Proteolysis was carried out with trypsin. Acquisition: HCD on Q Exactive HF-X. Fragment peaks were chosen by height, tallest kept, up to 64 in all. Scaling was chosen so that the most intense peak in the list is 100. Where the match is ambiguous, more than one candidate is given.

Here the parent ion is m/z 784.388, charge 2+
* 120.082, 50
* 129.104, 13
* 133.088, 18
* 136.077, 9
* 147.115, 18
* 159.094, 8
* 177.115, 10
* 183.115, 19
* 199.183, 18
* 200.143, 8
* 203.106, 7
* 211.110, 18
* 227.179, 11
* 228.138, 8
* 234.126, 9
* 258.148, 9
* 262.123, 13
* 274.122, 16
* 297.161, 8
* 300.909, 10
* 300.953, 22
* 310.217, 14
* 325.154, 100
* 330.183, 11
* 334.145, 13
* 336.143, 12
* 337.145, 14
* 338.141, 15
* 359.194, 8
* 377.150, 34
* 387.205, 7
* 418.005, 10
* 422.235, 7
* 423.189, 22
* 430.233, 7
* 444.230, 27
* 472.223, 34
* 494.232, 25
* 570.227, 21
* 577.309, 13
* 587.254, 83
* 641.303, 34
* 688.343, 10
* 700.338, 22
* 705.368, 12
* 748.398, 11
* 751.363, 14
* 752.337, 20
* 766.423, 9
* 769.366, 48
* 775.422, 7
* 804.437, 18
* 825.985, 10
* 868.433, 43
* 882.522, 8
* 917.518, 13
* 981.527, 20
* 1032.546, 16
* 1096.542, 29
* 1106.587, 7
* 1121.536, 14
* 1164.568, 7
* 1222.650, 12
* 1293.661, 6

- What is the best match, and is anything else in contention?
  (-17.03)-QVNFDLVQFAM(+15.99)EK, near certain

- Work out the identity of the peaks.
  120.08  immonium F
129.10  y1-H2O
147.12  y1
183.12  a2
200.14  internal VQ-CO
211.11  b2
228.14  internal VQ
234.13  internal NF-CO
258.15  y2-H2O
262.12  internal NF
297.16  a3
325.15  b3
359.19  y3-CH4SO
377.15  internal NFD
423.19  y3
430.23  y4-CH4SO
444.23  a4
472.22  b4
494.23  y4
570.23  b5-NH3
587.25  b5
641.30  y5
700.34  b6
705.37  y6-CH4SO
751.36  y6-H2O
752.34  y6-NH3
769.37  y6
804.44  y7-CH4SO
868.43  y7
917.52  y8-CH4SO
981.53  y8
1032.55  y9-CH4SO
1096.54  y9
1293.66  y11-CH4SO

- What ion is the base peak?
  The ion at m/z 325.154 is b3, corresponding to the first 3 residues (QVN), charge 1+.

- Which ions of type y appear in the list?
  y1, y3, y4, y5, y6, y7, y8 and y9.

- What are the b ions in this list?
  b2, b3, b4, b5 and b6.

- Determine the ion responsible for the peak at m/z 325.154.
  m/z 325.154 is assigned as b3, that is, the first 3 residues (QVN), charge 1+.